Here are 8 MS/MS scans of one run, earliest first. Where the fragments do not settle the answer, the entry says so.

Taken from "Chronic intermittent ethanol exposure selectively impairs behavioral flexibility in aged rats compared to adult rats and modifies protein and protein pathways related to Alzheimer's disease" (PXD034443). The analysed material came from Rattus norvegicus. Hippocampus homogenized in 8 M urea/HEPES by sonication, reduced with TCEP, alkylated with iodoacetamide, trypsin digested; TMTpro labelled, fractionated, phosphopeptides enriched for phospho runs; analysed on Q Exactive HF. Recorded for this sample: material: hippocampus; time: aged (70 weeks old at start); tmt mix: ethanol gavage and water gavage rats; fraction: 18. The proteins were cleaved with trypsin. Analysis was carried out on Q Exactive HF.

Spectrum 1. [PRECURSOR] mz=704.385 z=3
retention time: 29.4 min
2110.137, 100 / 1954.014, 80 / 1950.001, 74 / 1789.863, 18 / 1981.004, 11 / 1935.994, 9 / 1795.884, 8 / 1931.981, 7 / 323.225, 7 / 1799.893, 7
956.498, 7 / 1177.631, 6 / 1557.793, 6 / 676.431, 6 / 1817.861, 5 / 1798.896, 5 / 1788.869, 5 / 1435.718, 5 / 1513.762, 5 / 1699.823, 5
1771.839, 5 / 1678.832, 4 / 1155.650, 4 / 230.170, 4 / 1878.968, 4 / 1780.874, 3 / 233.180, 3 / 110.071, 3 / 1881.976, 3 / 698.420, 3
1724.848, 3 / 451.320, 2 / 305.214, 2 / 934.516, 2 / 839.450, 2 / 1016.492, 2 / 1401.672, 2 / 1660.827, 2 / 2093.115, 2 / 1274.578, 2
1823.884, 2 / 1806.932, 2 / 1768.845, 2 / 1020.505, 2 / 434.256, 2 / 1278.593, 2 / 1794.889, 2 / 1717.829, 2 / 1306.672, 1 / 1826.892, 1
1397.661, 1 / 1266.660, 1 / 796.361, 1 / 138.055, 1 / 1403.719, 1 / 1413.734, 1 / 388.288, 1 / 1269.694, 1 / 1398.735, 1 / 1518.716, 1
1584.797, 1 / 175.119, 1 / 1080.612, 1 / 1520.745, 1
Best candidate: [TMTpro]-ESSK[TMTpro]DEEPQK[TMTpro] + a sodium ion in place of a proton (+21.982 Da) (site open) [25%]
Ions assigned:
y5+ 956.498
y3+ 676.431
b7+ 1435.718
b5+ 1155.650
y1+ 451.320
cleaved tag 305.214
y9++ 839.450
b9+ 1660.827
b1+ 434.256

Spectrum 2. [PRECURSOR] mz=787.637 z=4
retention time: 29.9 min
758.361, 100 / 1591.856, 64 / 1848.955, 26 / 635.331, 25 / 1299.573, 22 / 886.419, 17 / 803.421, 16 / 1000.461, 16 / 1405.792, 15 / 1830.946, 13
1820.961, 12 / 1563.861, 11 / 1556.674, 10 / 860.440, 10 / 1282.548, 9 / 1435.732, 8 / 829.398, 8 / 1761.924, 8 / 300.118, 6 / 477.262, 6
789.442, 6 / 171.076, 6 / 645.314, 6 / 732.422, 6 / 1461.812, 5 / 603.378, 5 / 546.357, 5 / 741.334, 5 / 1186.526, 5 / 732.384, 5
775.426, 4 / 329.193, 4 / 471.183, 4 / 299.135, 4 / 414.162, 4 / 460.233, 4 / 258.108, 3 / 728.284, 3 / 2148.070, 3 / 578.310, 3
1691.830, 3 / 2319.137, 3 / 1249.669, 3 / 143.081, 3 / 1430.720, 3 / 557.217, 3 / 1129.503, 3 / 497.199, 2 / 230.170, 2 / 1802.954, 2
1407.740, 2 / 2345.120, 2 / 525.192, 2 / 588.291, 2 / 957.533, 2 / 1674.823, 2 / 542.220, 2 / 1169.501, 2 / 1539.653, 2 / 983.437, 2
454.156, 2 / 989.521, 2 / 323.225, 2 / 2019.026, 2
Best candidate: [TMTpro]-GDTGPAGP[Oxidation]K[TMTpro]GEP[Oxidation]GSP[Oxidation]GENGAP[Oxidation]GQMGPR [75%]
Ions assigned:
y7+ 758.361
b11+ 1591.856
b14+ 1848.955
b4+ 635.331
y13+ 1299.573
y9+ 886.419
b6+ 803.421
y10+ 1000.461
b9+ 1405.792
b14-H2O+ 1830.946
a14+ 1820.961
a11+ 1563.861
y16+ 1556.674
b7+ 860.440
y13-NH3+ 1282.548
y8+ 829.398
b13+ 1761.924
int(GEP[Oxidation]) 300.118
b2+ 477.262
int(GP[Oxidation]) 171.076
y6+ 645.314
int(P[Oxidation]K[TMTpro]GE) 732.422
int(GP[Oxidation]K[TMTpro]) 603.378
int(P[Oxidation]K[TMTpro]) 546.357
y7-NH3+ 741.334
y12+ 1186.526
b5+ 732.384
a6+ 775.426
y3+ 329.193
int(P[Oxidation]GENG) 471.183
int(P[Oxidation]GQ) 299.135
int(P[Oxidation]GEN) 414.162
y4+ 460.233
int(P[Oxidation]GS) 258.108
b17+ 2148.070
b3+ 578.310
b19+ 2319.137
int(GP[Oxidation]-CO) 143.081
int(P[Oxidation]GSP[Oxidation]GE) 557.217
y11+ 1129.503
y21+ 2345.120
y5+ 588.291
int(P[Oxidation]GENGA) 542.220
y12-NH3+ 1169.501
y16-NH3+ 1539.653
y10-NH3+ 983.437
b16+ 2019.026

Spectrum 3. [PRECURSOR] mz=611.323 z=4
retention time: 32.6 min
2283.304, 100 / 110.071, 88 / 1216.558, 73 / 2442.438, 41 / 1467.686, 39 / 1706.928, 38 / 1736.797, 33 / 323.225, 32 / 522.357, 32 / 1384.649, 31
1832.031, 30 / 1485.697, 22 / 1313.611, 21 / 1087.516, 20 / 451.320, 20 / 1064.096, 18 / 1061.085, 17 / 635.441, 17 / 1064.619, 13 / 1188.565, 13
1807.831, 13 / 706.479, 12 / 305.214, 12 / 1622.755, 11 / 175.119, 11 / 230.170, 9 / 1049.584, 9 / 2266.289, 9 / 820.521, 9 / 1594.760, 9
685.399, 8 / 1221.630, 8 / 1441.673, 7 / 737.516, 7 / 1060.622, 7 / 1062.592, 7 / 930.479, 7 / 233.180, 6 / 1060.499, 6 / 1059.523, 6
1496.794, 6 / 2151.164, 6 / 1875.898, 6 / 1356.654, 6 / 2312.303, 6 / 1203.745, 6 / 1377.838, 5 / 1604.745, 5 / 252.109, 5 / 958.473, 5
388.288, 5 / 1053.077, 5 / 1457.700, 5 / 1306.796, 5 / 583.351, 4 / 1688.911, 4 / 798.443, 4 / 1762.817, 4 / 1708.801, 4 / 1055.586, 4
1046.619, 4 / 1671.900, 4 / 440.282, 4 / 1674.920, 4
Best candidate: [TMTpro]-IH[Carbamidomethyl]EGC[Carbamidomethyl]EEPATHNALAK[TMTpro] [70%]
Ions assigned:
H immonium 110.071
b7+ 1216.558
b10-H2O+ 1467.686
b12+ 1736.797
y2+ 522.357
b9+ 1384.649
b10+ 1485.697
b8+ 1313.611
b6+ 1087.516
y1+ 451.320
y3+ 635.441
a7+ 1188.565
b13+ 1807.831
y4+ 706.479
cleaved tag 305.214
b11+ 1622.755
y5+ 820.521
a11+ 1594.760
precursor++ 1221.630
a5+ 930.479
a6+ 1059.523
a9+ 1356.654
b11-H2O+ 1604.745
int(HN) 252.109
b5+ 958.473
a10+ 1457.700
b4+ 798.443
a12+ 1708.801

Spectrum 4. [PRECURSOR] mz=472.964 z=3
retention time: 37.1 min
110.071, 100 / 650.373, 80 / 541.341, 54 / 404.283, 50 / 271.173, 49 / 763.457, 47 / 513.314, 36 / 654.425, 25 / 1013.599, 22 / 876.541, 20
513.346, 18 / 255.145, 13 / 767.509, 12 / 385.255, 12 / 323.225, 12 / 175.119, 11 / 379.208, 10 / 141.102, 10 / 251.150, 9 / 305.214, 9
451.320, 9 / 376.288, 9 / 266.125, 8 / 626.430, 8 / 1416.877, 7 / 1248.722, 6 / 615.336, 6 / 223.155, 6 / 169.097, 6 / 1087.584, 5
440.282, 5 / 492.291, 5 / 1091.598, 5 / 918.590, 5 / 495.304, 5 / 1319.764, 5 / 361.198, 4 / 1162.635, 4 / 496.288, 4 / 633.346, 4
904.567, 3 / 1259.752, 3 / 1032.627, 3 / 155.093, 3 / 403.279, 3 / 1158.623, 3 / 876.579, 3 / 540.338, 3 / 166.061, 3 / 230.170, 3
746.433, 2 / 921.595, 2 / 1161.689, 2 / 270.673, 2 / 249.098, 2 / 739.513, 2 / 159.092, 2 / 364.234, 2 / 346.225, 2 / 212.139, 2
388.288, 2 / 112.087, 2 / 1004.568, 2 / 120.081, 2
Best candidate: [TMTpro]-VHLLHQLPR [99%]
Mods: a TMTpro tag on the N-terminus; Matched intensity: 84%; Backbone bonds with an ion: 7 of 8; Residues the ladder does not order: L7-P8
Ions assigned:
H immonium 110.071
y5+ 650.373
b2+ 541.341
b1+ 404.283
b2++ 271.173
y6+ 763.457
y4+ 513.314
b3+ 654.425
y8+ 1013.599
y7+ 876.541
a2+ 513.346
y2-NH3+ 255.145
b4+ 767.509
y3+ 385.255
y1+ 175.119
int(LHQ) 379.208
int(HL) 251.150
cleaved tag 305.214
a1+ 376.288
int(HQ) 266.125
a3+ 626.430
precursor+ 1416.877
int(HL-CO) 223.155
int(LLHQ) 492.291
y4-H2O+ 495.304
y4-NH3+ 496.288
y5-NH3+ 633.346
b5+ 904.567
b6+ 1032.627
a5+ 876.579
y6-NH3+ 746.433
a4+ 739.513
int(HLL) 364.234
R-NH3 immonium 112.087

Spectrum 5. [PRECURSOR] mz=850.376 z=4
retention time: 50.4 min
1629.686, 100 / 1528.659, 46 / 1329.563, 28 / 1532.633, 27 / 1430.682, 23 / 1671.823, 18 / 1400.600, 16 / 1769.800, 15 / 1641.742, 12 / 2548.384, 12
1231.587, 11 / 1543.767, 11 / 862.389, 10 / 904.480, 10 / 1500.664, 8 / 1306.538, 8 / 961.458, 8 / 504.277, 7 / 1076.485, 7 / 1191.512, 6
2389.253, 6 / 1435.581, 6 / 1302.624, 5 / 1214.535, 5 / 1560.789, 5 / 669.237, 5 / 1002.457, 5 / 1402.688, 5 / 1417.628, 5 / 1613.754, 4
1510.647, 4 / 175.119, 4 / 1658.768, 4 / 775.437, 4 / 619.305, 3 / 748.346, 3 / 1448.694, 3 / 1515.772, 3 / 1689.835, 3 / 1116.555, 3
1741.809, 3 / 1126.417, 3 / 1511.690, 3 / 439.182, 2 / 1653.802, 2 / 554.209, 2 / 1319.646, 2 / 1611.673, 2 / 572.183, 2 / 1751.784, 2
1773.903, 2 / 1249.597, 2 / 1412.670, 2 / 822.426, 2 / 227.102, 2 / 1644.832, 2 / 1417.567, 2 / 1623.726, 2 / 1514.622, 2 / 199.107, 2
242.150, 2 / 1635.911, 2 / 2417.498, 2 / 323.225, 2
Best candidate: [TMTpro]-TSRGS[Phospho]EPDDAQLQPPEDDDVNEDTVER [40%]; or [TMTpro]-TS[Phospho]RGSEPDDAQLQPPEDDDVNEDTVER [30%]; or [TMTpro]-T[Phospho]SRGSEPDDAQLQPPEDDDVNEDTVER [10%]
Too few site-determining ions to place the modification firmly.
Ions assigned (top candidate):
y14+ 1629.686
b11+ 1528.659
b9+ 1329.563
y13+ 1532.633
b11-H3PO4+ 1430.682
b13-H3PO4+ 1671.823
b10+ 1400.600
b13+ 1769.800
b12+ 1641.742
b9-H3PO4+ 1231.587
b12-H3PO4+ 1543.767
y7+ 862.389
b6-H3PO4+ 904.480
a11+ 1500.664
y11+ 1306.538
y8+ 961.458
y4+ 504.277
y9+ 1076.485
y10+ 1191.512
y12+ 1435.581
b10-H3PO4+ 1302.624
b8+ 1214.535
int(PPEDDD) 669.237
b6+ 1002.457
a12+ 1613.754
b11-H2O+ 1510.647
y1+ 175.119
b5-H3PO4+ 775.437
y5+ 619.305
y6+ 748.346
b8-H3PO4+ 1116.555
a13+ 1741.809
int(PPED) 439.182
int(PPEDD) 554.209
y14-H2O+ 1611.673
int(PEDDD) 572.183
b13-H2O+ 1751.784
int(EP) 227.102
y12-H2O+ 1417.567
b12-H2O+ 1623.726
y13-H2O+ 1514.622
int(EP-CO) 199.107
int(QL) 242.150

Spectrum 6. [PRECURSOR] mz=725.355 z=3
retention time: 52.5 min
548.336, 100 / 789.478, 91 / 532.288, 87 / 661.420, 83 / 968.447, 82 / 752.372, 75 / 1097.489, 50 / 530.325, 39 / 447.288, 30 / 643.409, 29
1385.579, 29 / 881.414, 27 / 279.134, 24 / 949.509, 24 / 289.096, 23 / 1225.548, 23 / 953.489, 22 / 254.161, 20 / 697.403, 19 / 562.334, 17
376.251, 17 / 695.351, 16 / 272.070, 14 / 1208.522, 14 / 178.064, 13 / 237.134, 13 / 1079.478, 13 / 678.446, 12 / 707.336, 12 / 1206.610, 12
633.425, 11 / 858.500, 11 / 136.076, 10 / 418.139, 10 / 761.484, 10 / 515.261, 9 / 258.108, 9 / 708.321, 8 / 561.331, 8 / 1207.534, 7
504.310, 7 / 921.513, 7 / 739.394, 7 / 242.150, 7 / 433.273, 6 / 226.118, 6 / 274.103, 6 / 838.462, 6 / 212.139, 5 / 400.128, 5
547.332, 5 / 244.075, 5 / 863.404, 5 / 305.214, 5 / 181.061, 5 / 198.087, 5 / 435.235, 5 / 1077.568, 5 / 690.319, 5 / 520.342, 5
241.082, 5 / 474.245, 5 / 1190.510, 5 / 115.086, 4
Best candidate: [TMTpro]-AATLQC[Carbamidomethyl]QESEGYPRPY [99%]
Mods: a TMTpro tag on the N-terminus and carbamidomethylation on C6; Matched intensity: 82%; Backbone bonds with an ion: 14 of 15; Residues the ladder does not order: P15-Y16
Ions assigned:
b3+ 548.336
b5+ 789.478
y4+ 532.288
b4+ 661.420
y8+ 968.447
y6+ 752.372
y9+ 1097.489
b3-H2O+ 530.325
b2+ 447.288
b4-H2O+ 643.409
y11+ 1385.579
y7+ 881.414
y2+ 279.134
b6+ 949.509
int(QC[Carbamidomethyl]) 289.096
y10+ 1225.548
int(PR) 254.161
b1+ 376.251
y5+ 695.351
y10-NH3+ 1208.522
y9-H2O+ 1079.478
b8+ 1206.610
a4+ 633.425
Y immonium 136.076
int(C[Carbamidomethyl]QE) 418.139
a5+ 761.484
y4-NH3+ 515.261
int(QE) 258.108
y10-H2O+ 1207.534
a6+ 921.513
int(LQ) 242.150
int(SEG) 274.103
int(C[Carbamidomethyl]QE-H2O) 400.128
y7-H2O+ 863.404
cleaved tag 305.214
y3+ 435.235
b7+ 1077.568
a3+ 520.342
int(GYPR) 474.245

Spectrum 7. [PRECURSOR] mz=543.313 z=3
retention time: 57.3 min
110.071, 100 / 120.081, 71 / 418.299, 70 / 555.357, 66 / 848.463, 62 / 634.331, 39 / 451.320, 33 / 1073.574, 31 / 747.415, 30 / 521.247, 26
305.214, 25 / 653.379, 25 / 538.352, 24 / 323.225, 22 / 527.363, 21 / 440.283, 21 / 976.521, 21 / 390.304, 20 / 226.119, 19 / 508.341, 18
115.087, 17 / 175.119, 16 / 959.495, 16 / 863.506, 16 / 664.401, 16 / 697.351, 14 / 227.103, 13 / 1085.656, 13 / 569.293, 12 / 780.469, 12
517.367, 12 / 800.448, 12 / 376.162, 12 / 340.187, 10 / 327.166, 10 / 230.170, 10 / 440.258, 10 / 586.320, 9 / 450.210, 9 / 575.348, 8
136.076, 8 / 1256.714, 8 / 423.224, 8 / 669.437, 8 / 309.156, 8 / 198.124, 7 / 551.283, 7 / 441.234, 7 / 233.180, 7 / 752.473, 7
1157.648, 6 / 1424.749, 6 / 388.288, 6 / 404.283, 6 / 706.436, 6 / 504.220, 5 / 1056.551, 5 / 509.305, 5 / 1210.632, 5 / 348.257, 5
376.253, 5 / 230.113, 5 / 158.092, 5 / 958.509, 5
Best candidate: [TMTpro]-IHPQTIIAGW[Dioxidation]R [90%]
Mods: a TMTpro tag on the N-terminus and dioxidation on W10; Matched intensity: 59%; Backbone bonds with an ion: 9 of 10; Residues the ladder does not order: G9-W10
Ions assigned:
H immonium 110.071
b1+ 418.299
b2+ 555.357
y7+ 848.463
y5+ 634.331
y9+ 1073.574
y6+ 747.415
y4+ 521.247
cleaved tag 305.214
a2+ 527.363
y8+ 976.521
a1+ 390.304
int(PQ) 226.119
y1+ 175.119
y8-NH3+ 959.495
b5-H2O+ 863.506
b4+ 780.469
y2-NH3+ 376.162
int(PQT) 327.166
y3+ 450.210
y5-NH3++ 309.156
int(PQ-CO) 198.124
a4+ 752.473
y4-NH3+ 504.220
y9-NH3+ 1056.551
y10+ 1210.632
int(QT) 230.113
y1-NH3+ 158.092
y8-H2O+ 958.509

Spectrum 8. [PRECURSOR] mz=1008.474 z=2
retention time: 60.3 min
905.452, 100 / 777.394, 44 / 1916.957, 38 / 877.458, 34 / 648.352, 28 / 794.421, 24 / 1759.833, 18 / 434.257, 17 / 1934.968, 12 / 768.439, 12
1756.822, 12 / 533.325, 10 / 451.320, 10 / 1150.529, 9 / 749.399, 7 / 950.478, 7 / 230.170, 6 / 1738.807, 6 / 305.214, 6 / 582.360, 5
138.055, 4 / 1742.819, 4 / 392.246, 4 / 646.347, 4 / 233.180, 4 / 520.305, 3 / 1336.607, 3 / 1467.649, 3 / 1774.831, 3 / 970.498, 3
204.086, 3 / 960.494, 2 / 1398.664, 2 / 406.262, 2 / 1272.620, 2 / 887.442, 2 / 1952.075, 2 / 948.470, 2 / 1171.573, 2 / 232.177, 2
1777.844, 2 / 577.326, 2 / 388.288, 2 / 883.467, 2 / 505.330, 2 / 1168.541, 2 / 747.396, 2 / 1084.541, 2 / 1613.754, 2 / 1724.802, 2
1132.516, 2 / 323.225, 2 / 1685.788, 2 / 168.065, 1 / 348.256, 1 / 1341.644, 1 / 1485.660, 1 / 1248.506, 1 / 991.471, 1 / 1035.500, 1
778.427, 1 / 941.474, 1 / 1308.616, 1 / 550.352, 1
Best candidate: [TMTpro]-SQGS[Phospho]TSNSDWMK[TMTpro] [98%]
Mods: a TMTpro tag on the N-terminus, phosphorylation on S4 and a TMTpro tag on K12; Matched intensity: 17%; Backbone bonds with an ion: 11 of 11; Residues the ladder does not order: none
Ions assigned:
y3+ 768.439
y1+ 451.320
b9-H3PO4+ 1150.529
cleaved tag 305.214
y2+ 582.360
b1+ 392.246
b4-H3PO4+ 646.347
b2+ 520.305
b10-H3PO4+ 1336.607
b11-H3PO4+ 1467.649
y5+ 970.498
y10-H3PO4+ 1398.664
y8+ 1272.620
b7-H3PO4+ 948.470
y7+ 1171.573
b3+ 577.326
y4+ 883.467
b5-H3PO4+ 747.396
y6+ 1084.541
y9-H3PO4+ 1341.644
b9+ 1248.506
b8-H3PO4+ 1035.500